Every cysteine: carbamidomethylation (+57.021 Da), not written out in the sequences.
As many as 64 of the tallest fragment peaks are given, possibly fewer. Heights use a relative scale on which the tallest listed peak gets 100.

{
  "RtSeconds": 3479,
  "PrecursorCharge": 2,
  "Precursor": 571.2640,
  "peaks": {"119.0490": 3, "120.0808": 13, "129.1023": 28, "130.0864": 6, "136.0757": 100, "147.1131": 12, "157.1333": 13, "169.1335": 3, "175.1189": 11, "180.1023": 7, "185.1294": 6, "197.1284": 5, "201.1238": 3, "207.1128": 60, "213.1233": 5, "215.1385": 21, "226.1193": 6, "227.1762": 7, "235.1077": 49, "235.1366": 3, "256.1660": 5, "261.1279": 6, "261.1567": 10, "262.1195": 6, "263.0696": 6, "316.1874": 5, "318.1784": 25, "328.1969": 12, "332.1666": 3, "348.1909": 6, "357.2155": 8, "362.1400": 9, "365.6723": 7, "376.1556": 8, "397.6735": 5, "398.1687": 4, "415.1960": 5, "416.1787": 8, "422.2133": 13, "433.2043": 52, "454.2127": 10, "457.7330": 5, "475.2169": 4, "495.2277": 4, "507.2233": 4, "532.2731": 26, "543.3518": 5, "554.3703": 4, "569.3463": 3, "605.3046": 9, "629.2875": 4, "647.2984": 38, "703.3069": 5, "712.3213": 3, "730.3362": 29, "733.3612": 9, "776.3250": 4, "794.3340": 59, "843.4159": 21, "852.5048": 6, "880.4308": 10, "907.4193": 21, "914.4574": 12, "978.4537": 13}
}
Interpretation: YAIM[Oxidation]DVN[Deamidated]GNK (99%)
Mods: oxidation on M4 and deamidation on N7
Calculated monoisotopic mass: 1140.5121 Da
Explained intensity: 78%
Peak annotations: 129.1023 -> y(1)-H2O; 130.0864 -> y(1)-NH3; 136.0757 -> Imm-Y; 147.1131 -> y(1); 157.1333 -> int(AI-CO); 185.1294 -> int(AI); 207.1128 -> a(2); 235.1077 -> b(2); 261.1279 -> int(IM[Oxidation]); 261.1567 -> y(2); 263.0696 -> int(M[Oxidation]D); 318.1784 -> y(3); 332.1666 -> int(AIM[Oxidation]); 348.1909 -> b(3); 362.1400 -> int(M[Oxidation]DV); 365.6723 -> y(7)-CH4SO^2; 376.1556 -> int(IM[Oxidation]D); 397.6735 -> y(7)^2; 415.1960 -> y(4)-H2O; 416.1787 -> y(4)-NH3; 422.2133 -> y(8)-CH4SO^2; 433.2043 -> y(4); 454.2127 -> y(8)^2; 495.2277 -> b(4); 532.2731 -> y(5); 629.2875 -> y(6)-H2O; 647.2984 -> y(6); 730.3362 -> y(7)-CH4SO; 776.3250 -> y(7)-H2O; 794.3340 -> y(7); 843.4159 -> y(8)-CH4SO; 907.4193 -> y(8); 914.4574 -> y(9)-CH4SO; 978.4537 -> y(9)

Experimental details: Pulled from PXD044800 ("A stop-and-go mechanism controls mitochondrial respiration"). organism=Saccharomyces cerevisiae. Sample details: material: mitochondria. enzyme=trypsin. Instrument of acquisition: Orbitrap Exploris 480.